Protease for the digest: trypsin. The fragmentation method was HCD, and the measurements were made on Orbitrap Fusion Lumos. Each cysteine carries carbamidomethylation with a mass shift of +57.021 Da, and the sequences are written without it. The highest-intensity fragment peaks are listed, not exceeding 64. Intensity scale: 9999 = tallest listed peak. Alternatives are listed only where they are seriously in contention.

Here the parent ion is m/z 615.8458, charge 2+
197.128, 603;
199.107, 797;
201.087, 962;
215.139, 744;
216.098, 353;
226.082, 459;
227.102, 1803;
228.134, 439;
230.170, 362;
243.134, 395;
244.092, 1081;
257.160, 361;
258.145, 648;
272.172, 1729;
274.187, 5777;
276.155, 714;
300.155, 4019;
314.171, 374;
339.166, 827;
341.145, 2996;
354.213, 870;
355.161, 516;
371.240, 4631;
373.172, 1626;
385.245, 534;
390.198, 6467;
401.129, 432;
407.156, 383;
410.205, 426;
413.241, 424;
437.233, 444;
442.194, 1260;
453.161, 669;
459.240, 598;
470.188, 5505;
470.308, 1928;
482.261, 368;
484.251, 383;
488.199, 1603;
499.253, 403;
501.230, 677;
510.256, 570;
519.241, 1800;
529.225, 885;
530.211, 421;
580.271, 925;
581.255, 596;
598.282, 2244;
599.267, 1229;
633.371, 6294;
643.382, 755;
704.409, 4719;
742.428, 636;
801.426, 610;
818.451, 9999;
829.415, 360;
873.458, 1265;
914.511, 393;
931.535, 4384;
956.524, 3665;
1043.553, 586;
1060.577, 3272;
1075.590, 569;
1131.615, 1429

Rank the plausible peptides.
VAELNAYVPVR (firm)

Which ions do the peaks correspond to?
197.128 (int VP); 201.087 (int AE); 215.139 (int EL-CO); 228.134 (int LN); 243.134 (int EL); 257.160 (y2-NH3); 274.187 (y2); 300.155 (b3); 314.171 (int AEL); 354.213 (y3-NH3); 371.240 (y3); 385.245 (a4); 413.241 (b4); 470.308 (y4); 510.256 (b5-NH3); 633.371 (y5); 704.409 (y6); 801.426 (y7-NH3); 818.451 (y7); 914.511 (y8-NH3); 931.535 (y8); 1043.553 (y9-NH3); 1060.577 (y9); 1131.615 (y10)

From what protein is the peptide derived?
peptidylprolyl isomerase (CTHT_0030680, G0S447, Chaetomium thermophilum), residues 258 to 268.

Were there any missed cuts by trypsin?
Count: 0.